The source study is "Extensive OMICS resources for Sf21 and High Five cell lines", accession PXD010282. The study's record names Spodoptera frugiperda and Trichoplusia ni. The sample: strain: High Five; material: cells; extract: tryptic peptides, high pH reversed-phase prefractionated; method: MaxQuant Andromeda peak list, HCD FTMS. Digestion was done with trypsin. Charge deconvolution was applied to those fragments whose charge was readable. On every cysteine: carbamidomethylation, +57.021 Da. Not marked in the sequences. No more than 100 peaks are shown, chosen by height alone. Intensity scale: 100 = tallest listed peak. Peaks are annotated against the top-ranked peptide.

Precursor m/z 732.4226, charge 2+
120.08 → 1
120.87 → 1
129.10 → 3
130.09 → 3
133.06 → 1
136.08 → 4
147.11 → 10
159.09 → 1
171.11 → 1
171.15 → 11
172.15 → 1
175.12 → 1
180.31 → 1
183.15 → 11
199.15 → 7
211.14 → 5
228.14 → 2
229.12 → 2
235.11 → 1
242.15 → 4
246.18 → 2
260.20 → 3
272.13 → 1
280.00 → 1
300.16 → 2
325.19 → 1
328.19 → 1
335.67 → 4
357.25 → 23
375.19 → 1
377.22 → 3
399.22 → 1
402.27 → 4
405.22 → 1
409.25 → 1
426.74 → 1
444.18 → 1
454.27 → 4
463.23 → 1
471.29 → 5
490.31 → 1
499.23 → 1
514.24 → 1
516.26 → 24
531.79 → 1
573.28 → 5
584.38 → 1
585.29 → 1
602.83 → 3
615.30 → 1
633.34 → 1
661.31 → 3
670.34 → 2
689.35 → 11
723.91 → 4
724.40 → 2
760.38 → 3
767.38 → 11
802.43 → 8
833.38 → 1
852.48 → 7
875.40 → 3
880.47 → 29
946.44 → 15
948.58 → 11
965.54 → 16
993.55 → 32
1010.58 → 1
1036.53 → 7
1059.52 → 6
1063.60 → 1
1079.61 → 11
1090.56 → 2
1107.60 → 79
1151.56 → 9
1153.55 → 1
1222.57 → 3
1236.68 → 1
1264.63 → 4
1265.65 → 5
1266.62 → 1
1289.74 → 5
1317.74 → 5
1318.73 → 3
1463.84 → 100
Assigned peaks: 147.11 -> y1, 260.20 -> y2, 357.25 -> y3, 471.29 -> y4, 584.38 -> y5, 948.58 -> y9, 1063.60 -> y10, 516.26 -> b4, 573.28 -> b5, 670.34 -> b6, 335.67 -> b6++, 767.38 -> b7, 880.47 -> b8, 993.55 -> b9, 1107.60 -> b10, 602.83 -> b11++, 1317.74 -> b12, 129.10 -> y1-H2O, 130.09 -> y1-NH3, 454.27 -> y4-NH3, 1289.74 -> y12-H2O, 499.23 -> b4-NH3, 375.19 -> b7-H2O++, 1090.56 -> b10-NH3, 852.48 -> a8, 1079.61 -> a10, 723.91 -> p-NH3++, 1463.84 -> p, 183.15 -> internal PL-CO, 211.14 -> internal PL, 228.14 -> internal LN, 325.19 -> internal LNP, 120.08 -> Imm-F
Peptide call: RFPDGPPLLNPIK (confidence 99%)
Mods: none; Calculated mass: 1462.8296 Da; Backbone bonds with an ion: 10 of 12; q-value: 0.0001; Residues whose order the peaks leave open: R1-P3